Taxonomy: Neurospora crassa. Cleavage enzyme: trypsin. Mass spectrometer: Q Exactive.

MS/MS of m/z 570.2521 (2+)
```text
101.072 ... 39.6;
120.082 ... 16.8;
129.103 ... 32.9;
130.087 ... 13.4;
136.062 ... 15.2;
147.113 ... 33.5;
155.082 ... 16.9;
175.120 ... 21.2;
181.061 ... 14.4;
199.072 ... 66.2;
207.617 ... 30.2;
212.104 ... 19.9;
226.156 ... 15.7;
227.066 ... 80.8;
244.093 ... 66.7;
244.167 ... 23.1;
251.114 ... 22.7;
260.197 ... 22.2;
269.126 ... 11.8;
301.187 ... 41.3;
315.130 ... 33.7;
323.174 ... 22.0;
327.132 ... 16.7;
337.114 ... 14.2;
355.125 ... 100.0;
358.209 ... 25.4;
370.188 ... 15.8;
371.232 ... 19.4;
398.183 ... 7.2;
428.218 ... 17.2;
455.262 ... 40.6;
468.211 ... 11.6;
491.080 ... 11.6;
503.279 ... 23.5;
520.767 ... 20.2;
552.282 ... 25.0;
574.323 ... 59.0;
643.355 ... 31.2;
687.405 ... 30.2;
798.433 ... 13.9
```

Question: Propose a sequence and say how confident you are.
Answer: [+42.0106]-S[+79.9663]DQLADQLK
Confidence: 99%
Close rivals: none found

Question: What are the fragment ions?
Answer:
355.125,b3-H3PO4
227.066,b2-H3PO4
574.323,y5
101.072,Imm-Q
315.130,internal-ADQ
147.113,y1
129.103,y1-H2O
687.405,y6
503.279,y4
260.197,y2
371.232,y3-NH3
428.218,internal-DQLA
798.433,y7-NH3
130.087,y1-NH3
468.211,b4-H3PO4